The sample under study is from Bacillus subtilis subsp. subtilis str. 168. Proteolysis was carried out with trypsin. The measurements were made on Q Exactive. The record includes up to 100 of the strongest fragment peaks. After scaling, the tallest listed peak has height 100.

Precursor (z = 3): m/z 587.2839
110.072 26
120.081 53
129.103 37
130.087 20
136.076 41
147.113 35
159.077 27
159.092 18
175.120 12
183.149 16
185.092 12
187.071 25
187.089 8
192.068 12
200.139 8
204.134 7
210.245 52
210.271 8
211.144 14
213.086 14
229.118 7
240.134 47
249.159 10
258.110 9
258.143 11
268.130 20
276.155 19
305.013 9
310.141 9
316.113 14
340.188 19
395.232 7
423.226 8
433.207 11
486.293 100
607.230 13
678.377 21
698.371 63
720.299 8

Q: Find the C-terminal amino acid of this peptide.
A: Lysine (K).

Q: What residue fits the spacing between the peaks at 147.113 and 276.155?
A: The observed gap, 129.042, agrees with the residue mass of glutamate (E), 129.043.

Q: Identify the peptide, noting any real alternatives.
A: DAEQYLDNIPDPIEK (99%)

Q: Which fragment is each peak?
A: y1-H2O 129.103 | y1-NH3 130.087 | immonium Y 136.076 | y1 147.113 | a2 159.077 | internal-IP-CO 183.149 | internal-PD-CO 185.092 | b2 187.071 | internal-IP 211.144 | internal-PD 213.086 | internal-LD 229.118 | internal-EQ 258.110 | y2-H2O 258.143 | y2 276.155 | internal-PDP 310.141 | b3 316.113 | internal-PIE 340.188 | internal-IPDP 423.226 | y4 486.293 | b5 607.230 | y6 698.371

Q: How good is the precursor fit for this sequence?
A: Referenced to the computed m/z of 587.2843, the error is -0.8 ppm.